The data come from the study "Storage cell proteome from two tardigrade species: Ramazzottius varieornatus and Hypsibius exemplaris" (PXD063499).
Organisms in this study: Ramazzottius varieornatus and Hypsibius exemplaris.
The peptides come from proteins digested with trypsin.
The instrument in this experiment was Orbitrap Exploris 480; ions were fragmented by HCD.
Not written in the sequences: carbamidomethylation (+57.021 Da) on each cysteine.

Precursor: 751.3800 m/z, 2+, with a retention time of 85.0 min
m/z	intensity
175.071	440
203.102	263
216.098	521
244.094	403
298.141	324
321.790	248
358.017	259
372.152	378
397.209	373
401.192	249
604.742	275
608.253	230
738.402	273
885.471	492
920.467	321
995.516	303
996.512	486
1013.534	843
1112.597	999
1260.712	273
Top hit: SSSQVQFDLLYSK (0.99)
PTMs: none; Chemical formula: C67H104N16O23; Calculated mass: 1500.7460 Da; Mass error: -0.4 ppm; Bond coverage: 6 of 12
Labelled peaks:
175.071	440	b(2)
203.102	263	unassigned
216.098	521	int. SQ
244.094	403	b(3)-H2O
298.141	324	unassigned
321.790	248	unassigned
358.017	259	unassigned
372.152	378	b(4)-H2O
397.209	373	y(3)
401.192	249	unassigned
604.742	275	unassigned
608.253	230	unassigned
738.402	273	y(6)
885.471	492	y(7)
920.467	321	unassigned
995.516	303	y(8)-H2O
996.512	486	y(8)-NH3
1013.534	843	y(8)
1112.597	999	y(9)
1260.712	273	unassigned